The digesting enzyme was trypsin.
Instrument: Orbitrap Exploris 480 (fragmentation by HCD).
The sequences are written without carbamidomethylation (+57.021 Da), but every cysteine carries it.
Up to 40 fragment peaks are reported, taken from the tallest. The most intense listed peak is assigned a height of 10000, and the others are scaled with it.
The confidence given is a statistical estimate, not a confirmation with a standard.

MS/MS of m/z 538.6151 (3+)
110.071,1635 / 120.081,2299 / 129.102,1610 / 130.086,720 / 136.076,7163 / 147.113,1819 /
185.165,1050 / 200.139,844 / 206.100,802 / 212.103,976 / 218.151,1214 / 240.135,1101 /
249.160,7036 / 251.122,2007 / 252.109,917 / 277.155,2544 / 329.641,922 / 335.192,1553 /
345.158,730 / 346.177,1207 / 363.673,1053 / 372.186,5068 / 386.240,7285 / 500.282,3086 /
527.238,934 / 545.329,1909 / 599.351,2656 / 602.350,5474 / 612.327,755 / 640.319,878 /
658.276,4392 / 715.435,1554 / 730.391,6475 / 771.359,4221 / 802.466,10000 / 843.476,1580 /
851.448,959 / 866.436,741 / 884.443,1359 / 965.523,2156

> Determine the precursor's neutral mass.
Neutral mass = 3 × (m/z − 1.00728) = 1612.823 Da.

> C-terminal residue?
It is lysine (K).

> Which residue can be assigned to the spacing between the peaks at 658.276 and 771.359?
A difference of 113.083 is observed; it matches leucine or isoleucine (L/I), residue mass 113.084.

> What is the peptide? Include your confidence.
MFQHNIIMVNPAAK - confident

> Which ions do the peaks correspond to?
386.240 → y4
730.391 → y7
658.276 → b5
771.359 → b6
500.282 → y5
599.351 → y6
120.081 → Imm-F
251.122 → a2
147.113 → y1
110.071 → Imm-H
129.102 → y1-H2O
843.476 → y8
884.443 → b7
218.151 → y2
240.135 → internal PAA
212.103 → internal NP
527.238 → internal FQHN
329.641 → b5^2
252.109 → internal HN
200.139 → y2-H2O
866.436 → b7-H2O
345.158 → internal MVN
130.086 → y1-NH3

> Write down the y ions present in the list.
y1, y2, y4, y5, y6, y7 and y8.

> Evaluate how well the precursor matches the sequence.
Expected m/z 538.6145; deviation +1.0 ppm.

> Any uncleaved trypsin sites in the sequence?
No missed cleavages.